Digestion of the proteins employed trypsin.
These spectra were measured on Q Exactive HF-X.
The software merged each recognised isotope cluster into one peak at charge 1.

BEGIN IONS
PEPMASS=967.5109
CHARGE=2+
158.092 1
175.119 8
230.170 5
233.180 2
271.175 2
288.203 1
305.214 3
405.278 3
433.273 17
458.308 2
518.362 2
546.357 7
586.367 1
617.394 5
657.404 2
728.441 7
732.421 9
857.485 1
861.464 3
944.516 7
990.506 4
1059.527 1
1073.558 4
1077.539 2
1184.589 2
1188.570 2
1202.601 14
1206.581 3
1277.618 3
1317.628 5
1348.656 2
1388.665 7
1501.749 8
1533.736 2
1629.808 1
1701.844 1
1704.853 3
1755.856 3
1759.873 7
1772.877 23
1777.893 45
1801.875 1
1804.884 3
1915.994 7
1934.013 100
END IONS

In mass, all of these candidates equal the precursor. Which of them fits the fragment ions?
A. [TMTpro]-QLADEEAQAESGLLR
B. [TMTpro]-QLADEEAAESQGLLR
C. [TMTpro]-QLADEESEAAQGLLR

C; [TMTpro]-QLADEESEAAQGLLR. Matching b and y ions: 17 for A, 19 for B and 24 for C.

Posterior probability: 0.99
Annotated peaks: 1934.013: precursor; 433.273: b1; 1202.601: y11; 732.421: b4; 1501.749: y14; 175.119: y1; 728.441: y7; 546.357: b2; 1388.665: y13; 944.516: y9; 1317.628: y12; 617.394: b3; 1073.558: y10; 990.506: b6; 405.278: a1; 305.214: intact tag; 1277.618: b9; 861.464: b5; 1206.581: b8; 458.308: y4; 1533.736: b12; 1348.656: b10; 271.175: y2-NH3; 657.404: y6; 1188.570: b8-H2O; 1077.539: b7; 518.362: a2; 1184.589: y11-H2O; 586.367: y5; 857.485: y8; 1059.527: b7-H2O; 288.203: y2; 158.092: y1-NH3